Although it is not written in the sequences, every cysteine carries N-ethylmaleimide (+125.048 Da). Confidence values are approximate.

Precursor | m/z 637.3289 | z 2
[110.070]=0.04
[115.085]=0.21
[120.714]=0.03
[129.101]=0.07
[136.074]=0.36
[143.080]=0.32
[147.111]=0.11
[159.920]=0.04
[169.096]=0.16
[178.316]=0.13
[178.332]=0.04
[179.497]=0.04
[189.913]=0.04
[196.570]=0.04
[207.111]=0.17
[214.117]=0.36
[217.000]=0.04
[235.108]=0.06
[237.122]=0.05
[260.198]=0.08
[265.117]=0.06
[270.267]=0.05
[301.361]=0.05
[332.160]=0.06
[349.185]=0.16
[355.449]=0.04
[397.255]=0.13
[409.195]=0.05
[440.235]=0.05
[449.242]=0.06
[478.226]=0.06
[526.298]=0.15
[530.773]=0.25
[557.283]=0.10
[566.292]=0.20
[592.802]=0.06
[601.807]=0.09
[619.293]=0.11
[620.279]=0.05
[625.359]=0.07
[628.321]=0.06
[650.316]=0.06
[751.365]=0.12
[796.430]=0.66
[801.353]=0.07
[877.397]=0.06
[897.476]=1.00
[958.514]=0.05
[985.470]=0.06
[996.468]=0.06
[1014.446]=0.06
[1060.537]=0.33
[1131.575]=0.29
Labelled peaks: 147.111 [y(1) +K]; 260.198 [y(2) +I]; 397.255 [y(3) +H]; 526.298 [y(4) +E]; 625.359 [y(5) +V]; 796.430 [y(7) +GN]; 897.476 [y(8) +T]; 449.242 [y(8)^2]; 1060.537 [y(9) +Y]; 530.773 [y(9)^2]; 1131.575 [y(10) +A]; 566.292 [y(10)^2]; 601.807 [y(11)^2 +A]; 143.080 [b(2) +AA]; 214.117 [b(3) +A]; 478.226 [b(5) +YT]; 877.397 [b(9)]; 1014.446 [b(10) +H]; 129.101 [y(1)-H2O]; 440.235 [y(8)-H2O^2]; 557.283 [y(10)-H2O^2]; 592.802 [y(11)-H2O^2]; 115.085 [a(2)]; 628.321 [precursor-H2O^2]; 207.111 [int AY-CO]; 235.108 [int AY]; 237.122 [int YT-CO]; 265.117 [int YT]; 110.070 [imm. H]; 136.074 [imm. Y]
Potential peptides:
1. AAAYTGNVEHIK	0.99
Chemical formula: C56H88N16O18; Matched intensity: 78%; Backbone bonds with an ion: 10 of 11; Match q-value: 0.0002; Precursor neutral mass: 1272.643 Da; Specificity: one end was not made by the enzyme; Residues whose order the peaks leave open: G6-N7

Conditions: The study's record names Yarrowia lipolytica and Rhodotorula toruloides. Recorded for this sample: strain: IFO0880; material: cells; method: label-free data-dependent acquisition, Orbitrap Fusion Lumos. Digestion was done with trypsin. Fragmentation = HCD.